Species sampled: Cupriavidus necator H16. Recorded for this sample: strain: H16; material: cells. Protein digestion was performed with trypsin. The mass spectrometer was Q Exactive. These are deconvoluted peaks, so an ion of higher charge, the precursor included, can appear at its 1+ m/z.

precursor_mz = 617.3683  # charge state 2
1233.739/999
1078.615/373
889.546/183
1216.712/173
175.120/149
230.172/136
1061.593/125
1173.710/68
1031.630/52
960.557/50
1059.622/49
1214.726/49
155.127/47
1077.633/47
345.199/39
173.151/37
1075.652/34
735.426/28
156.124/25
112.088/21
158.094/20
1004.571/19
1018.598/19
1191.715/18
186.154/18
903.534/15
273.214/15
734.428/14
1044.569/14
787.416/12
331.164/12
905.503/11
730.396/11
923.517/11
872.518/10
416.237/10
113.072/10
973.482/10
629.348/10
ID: [TMT6plex]-DK[TMT6plex]NSGVR
Confidence in the match: 95%
Formula: C46[13C]8H94N14[15N]2O16; Theoretical neutral mass: 1232.7243 Da; Explained intensity: 59%; Cleavages seen: 4 of 6; From protein: Citrate synthase (cisY, Q0K8G2); Organism: Cupriavidus necator; Order taken from the database: K2-S4
Peak annotations:
1233.739/999 <precursor>
1078.615/373 <none>
889.546/183 <y6>
1216.712/173 <none>
175.120/149 <y1>
230.172/136 <intact tag>
1061.593/125 <none>
1173.710/68 <none>
1031.630/52 <a6>
960.557/50 <b5>
1059.622/49 <b6>
1214.726/49 <none>
155.127/47 <none>
1077.633/47 <none>
345.199/39 <b1>
173.151/37 <none>
1075.652/34 <none>
735.426/28 <none>
156.124/25 <none>
112.088/21 <imm R-NH3>
158.094/20 <y1-NH3>
1004.571/19 <none>
1018.598/19 <none>
1191.715/18 <none>
186.154/18 <none>
903.534/15 <b4>
273.214/15 <none>
734.428/14 <none>
1044.569/14 <none>
787.416/12 <none>
331.164/12 <none>
905.503/11 <none>
730.396/11 <none>
923.517/11 <none>
872.518/10 <y6-NH3>
416.237/10 <none>
113.072/10 <none>
973.482/10 <none>
629.348/10 <none>